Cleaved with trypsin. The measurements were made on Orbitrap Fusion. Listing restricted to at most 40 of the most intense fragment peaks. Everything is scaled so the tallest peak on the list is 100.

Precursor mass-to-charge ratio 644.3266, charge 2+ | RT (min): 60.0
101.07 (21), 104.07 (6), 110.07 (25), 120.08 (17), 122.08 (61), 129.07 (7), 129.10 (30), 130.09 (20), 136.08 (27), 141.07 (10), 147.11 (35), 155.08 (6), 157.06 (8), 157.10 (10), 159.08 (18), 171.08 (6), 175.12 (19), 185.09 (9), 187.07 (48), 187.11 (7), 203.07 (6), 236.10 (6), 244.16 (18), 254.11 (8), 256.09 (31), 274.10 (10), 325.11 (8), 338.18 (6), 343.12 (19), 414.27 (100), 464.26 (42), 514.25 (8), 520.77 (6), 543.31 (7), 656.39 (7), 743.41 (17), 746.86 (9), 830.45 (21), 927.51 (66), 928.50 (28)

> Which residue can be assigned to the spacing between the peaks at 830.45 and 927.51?
Delta = 97.06; match: proline (P) (residue mass 97.05).

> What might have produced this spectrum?
ADSSPSSIEPGLK (prob. 0.99)

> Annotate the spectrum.
129.10: y1-18
130.09: y1-17
147.11: y1
155.08: internal-PG
157.10: internal-SP-28
159.08: a2
185.09: internal-SP
187.07: b2
203.07: internal-DS
256.09: b3-18
274.10: b3
343.12: b4-18
414.27: y4
464.26: y9(2+)
514.25: internal-PSSIE
543.31: y5
656.39: y6
830.45: y8
927.51: y9

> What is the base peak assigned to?
m/z 414.27 is due to y4, that is, the last 4 residues (PGLK), charge 1+.

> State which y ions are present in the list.
y1, y4, y5, y6, y8 and y9.

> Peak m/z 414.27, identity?
The m/z 414.27 peak is y4, meaning the last 4 residues (PGLK), charge 1+.

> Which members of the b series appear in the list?
b2 and b3.